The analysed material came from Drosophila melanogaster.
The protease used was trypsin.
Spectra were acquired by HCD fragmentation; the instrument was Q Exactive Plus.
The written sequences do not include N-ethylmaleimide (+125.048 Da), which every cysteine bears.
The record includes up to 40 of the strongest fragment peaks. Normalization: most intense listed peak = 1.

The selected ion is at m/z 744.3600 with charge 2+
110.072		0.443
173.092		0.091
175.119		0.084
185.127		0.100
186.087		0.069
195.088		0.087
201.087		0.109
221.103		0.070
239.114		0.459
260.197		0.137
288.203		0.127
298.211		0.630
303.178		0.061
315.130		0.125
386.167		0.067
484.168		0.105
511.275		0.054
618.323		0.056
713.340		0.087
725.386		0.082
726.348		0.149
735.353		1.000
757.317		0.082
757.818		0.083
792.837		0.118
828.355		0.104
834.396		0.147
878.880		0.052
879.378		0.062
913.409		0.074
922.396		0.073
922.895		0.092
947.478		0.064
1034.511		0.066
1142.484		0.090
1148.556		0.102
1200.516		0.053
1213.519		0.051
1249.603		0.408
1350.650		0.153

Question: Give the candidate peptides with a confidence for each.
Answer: HTTNSLSESNEIR, almost certain, 99%

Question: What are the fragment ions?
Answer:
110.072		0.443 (immonium H)
173.092		0.091 (unknown)
175.119		0.084 (y1)
185.127		0.100 (unknown)
186.087		0.069 (unknown)
195.088		0.087 (unknown)
201.087		0.109 (unknown)
221.103		0.070 (b2-H2O)
239.114		0.459 (b2)
260.197		0.137 (unknown)
288.203		0.127 (y2)
298.211		0.630 (unknown)
303.178		0.061 (unknown)
315.130		0.125 (unknown)
386.167		0.067 (unknown)
484.168		0.105 (unknown)
511.275		0.054 (unknown)
618.323		0.056 (y5)
713.340		0.087 (unknown)
725.386		0.082 (unknown)
726.348		0.149 (unknown)
735.353		1.000 (precursor-H2O^2)
757.317		0.082 (unknown)
757.818		0.083 (unknown)
792.837		0.118 (unknown)
828.355		0.104 (unknown)
834.396		0.147 (y7)
878.880		0.052 (unknown)
879.378		0.062 (unknown)
913.409		0.074 (unknown)
922.396		0.073 (unknown)
922.895		0.092 (unknown)
947.478		0.064 (y8)
1034.511		0.066 (y9)
1142.484		0.090 (unknown)
1148.556		0.102 (y10)
1200.516		0.053 (b11)
1213.519		0.051 (unknown)
1249.603		0.408 (y11)
1350.650		0.153 (y12)